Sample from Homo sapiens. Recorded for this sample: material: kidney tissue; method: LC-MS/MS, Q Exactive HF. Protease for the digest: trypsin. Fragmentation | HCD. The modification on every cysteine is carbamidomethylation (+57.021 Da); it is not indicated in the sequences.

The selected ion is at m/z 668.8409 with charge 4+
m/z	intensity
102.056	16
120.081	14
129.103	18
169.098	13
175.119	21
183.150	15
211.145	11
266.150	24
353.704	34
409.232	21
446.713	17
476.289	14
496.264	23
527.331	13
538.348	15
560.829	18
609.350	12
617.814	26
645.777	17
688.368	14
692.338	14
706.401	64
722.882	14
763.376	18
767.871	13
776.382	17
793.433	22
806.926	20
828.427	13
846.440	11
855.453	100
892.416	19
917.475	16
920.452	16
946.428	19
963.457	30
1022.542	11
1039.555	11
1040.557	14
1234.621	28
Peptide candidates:
  KRDFTN[Deamidated]EAPPAPLPDASASPLSPHR, confident, 98%
Share of listed intensity explained: 73%
Bond coverage: 13 of 24
Protein's organism: Homo sapiens
Neutral mass: 2671.334 Da
Order not fixed by the main ion series: K1-N6, P10-A11, P12-L13, P14-D15, A16-A18, P23-H24
Fragment matches: 102.056 -> imm(E), 120.081 -> imm(F), 169.098 -> int. AP, 175.119 -> y1, 183.150 -> int. PL-CO, 211.145 -> int. PL, 266.150 -> int. APP, 353.704 -> y6^2, 409.232 -> y3, 446.713 -> b7^2, 476.289 -> int. PPAPL, 496.264 -> y4, 609.350 -> y5, 617.814 -> y12^2, 706.401 -> y6, 722.882 -> y14^2, 763.376 -> b6, 793.433 -> y7, 806.926 -> y16^2, 855.453 -> y17^2, 892.416 -> b7, 946.428 -> b8-NH3, 963.457 -> b8, 1022.542 -> y10, 1234.621 -> y12